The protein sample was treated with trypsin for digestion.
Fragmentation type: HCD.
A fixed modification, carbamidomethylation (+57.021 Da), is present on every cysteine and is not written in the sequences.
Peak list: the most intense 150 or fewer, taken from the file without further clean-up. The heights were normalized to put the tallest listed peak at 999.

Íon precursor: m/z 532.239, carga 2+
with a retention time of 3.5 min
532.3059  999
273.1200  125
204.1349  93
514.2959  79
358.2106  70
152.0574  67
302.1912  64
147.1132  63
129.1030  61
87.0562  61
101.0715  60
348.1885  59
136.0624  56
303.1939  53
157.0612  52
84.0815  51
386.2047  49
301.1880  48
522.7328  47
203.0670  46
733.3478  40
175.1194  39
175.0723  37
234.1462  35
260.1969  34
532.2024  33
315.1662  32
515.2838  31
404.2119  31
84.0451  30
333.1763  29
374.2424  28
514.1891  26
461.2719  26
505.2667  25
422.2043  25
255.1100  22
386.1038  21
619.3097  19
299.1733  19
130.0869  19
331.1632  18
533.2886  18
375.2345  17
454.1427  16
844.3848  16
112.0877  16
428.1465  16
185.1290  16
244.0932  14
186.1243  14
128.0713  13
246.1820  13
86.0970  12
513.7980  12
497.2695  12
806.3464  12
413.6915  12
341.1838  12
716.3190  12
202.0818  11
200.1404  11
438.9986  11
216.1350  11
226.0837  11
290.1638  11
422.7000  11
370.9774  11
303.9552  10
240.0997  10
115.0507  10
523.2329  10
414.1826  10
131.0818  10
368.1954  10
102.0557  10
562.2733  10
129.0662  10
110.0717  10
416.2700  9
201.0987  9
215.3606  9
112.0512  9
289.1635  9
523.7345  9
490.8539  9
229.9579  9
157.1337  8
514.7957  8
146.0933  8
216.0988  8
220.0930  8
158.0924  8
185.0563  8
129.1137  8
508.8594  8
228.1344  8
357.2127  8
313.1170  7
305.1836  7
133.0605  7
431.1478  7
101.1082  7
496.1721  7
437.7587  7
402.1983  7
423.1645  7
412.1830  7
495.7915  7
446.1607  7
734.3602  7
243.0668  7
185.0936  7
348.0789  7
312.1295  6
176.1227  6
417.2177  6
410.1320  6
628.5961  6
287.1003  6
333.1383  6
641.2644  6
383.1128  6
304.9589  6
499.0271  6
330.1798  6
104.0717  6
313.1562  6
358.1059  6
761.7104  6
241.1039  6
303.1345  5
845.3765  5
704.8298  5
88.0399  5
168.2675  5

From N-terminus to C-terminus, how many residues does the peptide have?
10 residues long.

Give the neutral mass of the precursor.
1062.463 Da, calculated as (m/z − 1.00728) × 2.

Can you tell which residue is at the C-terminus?
Residue: lysine (K).

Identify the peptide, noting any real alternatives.
SDQNNTAEGK
P(correct): 0.99

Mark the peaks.
84.0451 → imm(E-H2O)
84.0815 → imm(K-NH3)
87.0562 → imm(N)
88.0399 → imm(D)
101.0715 → imm(Q)
101.1082 → imm(K)
102.0557 → imm(E)
129.1030 → y1-H2O
130.0869 → y1-NH3
147.1132 → y1
175.0723 → a2
185.0563 → b2-H2O
186.1243 → y2-H2O
203.0670 → b2
204.1349 → y2
303.1345 → a3
313.1170 → b3-H2O
315.1662 → y3-H2O
333.1763 → y3
386.2047 → y4-H2O
404.2119 → y4
422.2043 → y8-H2O++
422.7000 → y8-NH3++
428.1465 → b4-NH3
505.2667 → y5
619.3097 → y6
716.3190 → y7-NH3
733.3478 → y7
844.3848 → y8-NH3

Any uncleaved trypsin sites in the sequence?
No missed sites.